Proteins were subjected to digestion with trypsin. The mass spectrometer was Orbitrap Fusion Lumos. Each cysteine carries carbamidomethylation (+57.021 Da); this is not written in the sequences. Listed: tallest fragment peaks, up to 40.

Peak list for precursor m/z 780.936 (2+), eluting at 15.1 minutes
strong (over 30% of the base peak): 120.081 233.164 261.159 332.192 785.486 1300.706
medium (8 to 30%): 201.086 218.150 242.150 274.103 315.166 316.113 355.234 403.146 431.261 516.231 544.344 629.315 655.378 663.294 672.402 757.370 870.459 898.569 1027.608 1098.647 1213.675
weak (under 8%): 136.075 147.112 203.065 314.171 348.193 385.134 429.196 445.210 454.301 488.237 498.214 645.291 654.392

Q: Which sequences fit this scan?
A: FLSDAEIIQLVNAK 0.99

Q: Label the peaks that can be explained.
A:
F immonium	120.081
y(1)	147.112
internal AE	201.086
internal SD	203.065
y(2)	218.150
a(2)	233.164
internal IQ	242.150
b(2)	261.159
internal SDA	274.103
internal AEI	314.171
y(3)-NH3	315.166
internal DAE	316.113
y(3)	332.192
b(3)	348.193
internal IIQ	355.234
internal SDAE	403.146
internal DAEI	429.196
y(4)	431.261
b(4)-H2O	445.210
internal IQLV	454.301
y(5)	544.344
b(6)-H2O	645.291
y(6)-NH3	655.378
b(6)	663.294
y(6)	672.402
y(7)	785.486
y(8)	898.569
y(9)	1027.608
y(10)	1098.647
y(11)	1213.675
y(12)	1300.706

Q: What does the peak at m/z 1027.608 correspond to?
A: Peak m/z 1027.608 -> y(9): the last 9 residues (EIIQLVNAK), charge 1+.

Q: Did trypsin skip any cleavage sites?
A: None present.